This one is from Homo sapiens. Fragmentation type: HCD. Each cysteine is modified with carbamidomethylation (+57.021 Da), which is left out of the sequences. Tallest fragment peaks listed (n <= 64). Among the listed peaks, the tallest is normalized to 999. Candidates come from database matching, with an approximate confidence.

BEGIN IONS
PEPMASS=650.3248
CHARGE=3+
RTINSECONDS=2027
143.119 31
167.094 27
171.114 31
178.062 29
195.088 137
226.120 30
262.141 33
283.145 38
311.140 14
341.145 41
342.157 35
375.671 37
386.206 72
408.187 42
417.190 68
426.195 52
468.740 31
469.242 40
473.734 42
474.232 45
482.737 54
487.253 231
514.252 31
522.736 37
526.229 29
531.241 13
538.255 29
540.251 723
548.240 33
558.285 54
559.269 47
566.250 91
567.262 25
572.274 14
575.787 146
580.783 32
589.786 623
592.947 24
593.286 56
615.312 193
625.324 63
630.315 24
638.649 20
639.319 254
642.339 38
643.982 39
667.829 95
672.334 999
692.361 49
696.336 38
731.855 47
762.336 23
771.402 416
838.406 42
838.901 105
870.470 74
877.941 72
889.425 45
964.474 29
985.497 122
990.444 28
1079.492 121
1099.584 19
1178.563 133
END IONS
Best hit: GHFSHPSTIDVVGGAPQDK
P(correct): 99%
Other possibilities: none
Modifications: none
Elemental formula: C85H129N25O28
Matched intensity: 84%
Bonds covered: 13 of 18
Species: Homo sapiens
Order taken from the database: G1-H2, S4-H5, P6-S7, P16-Q17, D18-K19
Fragment ions: 672.334 y7 | 540.251 b10(2+) | 589.786 b11(2+) | 771.402 y8 | 639.319 b12(2+) | 487.253 y4 | 615.312 y6 | 195.088 b2 | 1178.563 b11 | 985.497 y10 | 1079.492 b10 | 667.829 b13(2+) | 566.250 b5 | 870.470 y9 | 386.206 y8(2+) | 877.941 y17(2+) | 417.190 b8-H2O(2+) | 558.285 y5 | 482.737 b9(2+) | 426.195 b8(2+) | 692.361 y14(2+) | 731.855 b15(2+) | 474.232 b9-H2O(2+)+i | 473.734 b9-H2O(2+) | 341.145 internal PQD | 469.242 y4-H2O | 696.336 b14(2+) | 375.671 b7(2+) | 342.157 b3 | 262.141 y2 | 548.240 b5-H2O | 580.783 b11-H2O(2+) | 514.252 internal PSTID | 226.120 internal PQ | 538.255 a5 | 964.474 b9 | 167.094 a2 | 630.315 b12-H2O(2+) | 531.241 b10-H2O(2+)